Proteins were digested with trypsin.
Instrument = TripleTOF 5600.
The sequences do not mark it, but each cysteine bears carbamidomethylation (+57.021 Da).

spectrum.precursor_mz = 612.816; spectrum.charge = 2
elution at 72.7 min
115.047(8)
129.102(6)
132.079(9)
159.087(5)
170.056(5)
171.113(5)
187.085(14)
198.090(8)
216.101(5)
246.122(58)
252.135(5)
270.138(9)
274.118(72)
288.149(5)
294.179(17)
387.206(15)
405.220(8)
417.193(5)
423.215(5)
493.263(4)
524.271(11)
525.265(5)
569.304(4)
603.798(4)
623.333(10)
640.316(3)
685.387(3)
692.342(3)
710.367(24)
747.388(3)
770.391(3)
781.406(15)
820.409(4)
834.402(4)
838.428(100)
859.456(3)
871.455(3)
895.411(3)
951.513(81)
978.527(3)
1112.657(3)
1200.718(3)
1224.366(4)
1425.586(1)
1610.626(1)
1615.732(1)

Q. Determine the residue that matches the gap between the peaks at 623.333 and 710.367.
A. A residue mass of 87.032, that of serine (S), matches the observed gap of 87.034.

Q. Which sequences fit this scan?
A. SWLGASVTEFK
Assignment confidence: almost certain, 99%

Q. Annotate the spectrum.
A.
m/z 838.428: y8
m/z 951.513: y9
m/z 274.118: b2
m/z 246.122: a2
m/z 710.367: y6
m/z 294.179: y2
m/z 781.406: y7
m/z 387.206: b3
m/z 524.271: y4
m/z 623.333: y5
m/z 405.220: y3-H2O
m/z 129.102: y1-H2O
m/z 171.113: int LG
m/z 569.304: y10++
m/z 820.409: y8-H2O